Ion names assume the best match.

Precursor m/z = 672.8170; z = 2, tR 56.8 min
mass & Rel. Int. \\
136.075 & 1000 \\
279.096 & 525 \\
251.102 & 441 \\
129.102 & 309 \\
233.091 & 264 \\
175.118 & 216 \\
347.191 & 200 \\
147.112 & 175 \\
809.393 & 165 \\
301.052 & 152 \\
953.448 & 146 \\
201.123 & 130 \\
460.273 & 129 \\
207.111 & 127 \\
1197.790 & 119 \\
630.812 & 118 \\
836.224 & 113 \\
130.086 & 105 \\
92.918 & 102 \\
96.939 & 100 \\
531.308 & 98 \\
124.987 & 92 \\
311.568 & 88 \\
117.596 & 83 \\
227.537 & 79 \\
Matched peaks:
129.10,y(1)-H2O
130.09,y(1)-NH3
136.08,Y immonium
147.11,y(1)
251.10,a(2)
279.10,b(2)
347.19,y(3)
460.27,y(4)
531.31,y(5)
809.39,y(7)
953.45,y(9)
Shortlist: {"YDLGSDYALAEK": "very high, 99%"}
Mods: none; Molecular formula: C60H89N13O22; Theoretical neutral mass: 1343.6245 Da; Precursor mass error: -3.8 ppm; Bonds covered: 7 of 11; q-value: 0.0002; From protein: HTH cro/C1-type domain-containing protein (NITMOv2_0066, A0A0K2G6E3); Protein positions: 15-26; Observed mass: 1343.619 Da

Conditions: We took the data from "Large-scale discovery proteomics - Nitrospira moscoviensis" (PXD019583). The sample originates from Nitrospira moscoviensis. Sample details: run type: fraction series; strain: M-1; genome: NZ_CP011801.1; material: cells; medium: NOB mineral salts medium with nitrite; setting: membrane bioreactor, steady state; extract: soluble protein fraction, high pH reversed-phase fractionated; fraction: high pH fraction 2. Digestion enzyme: trypsin. Measured on Q Exactive.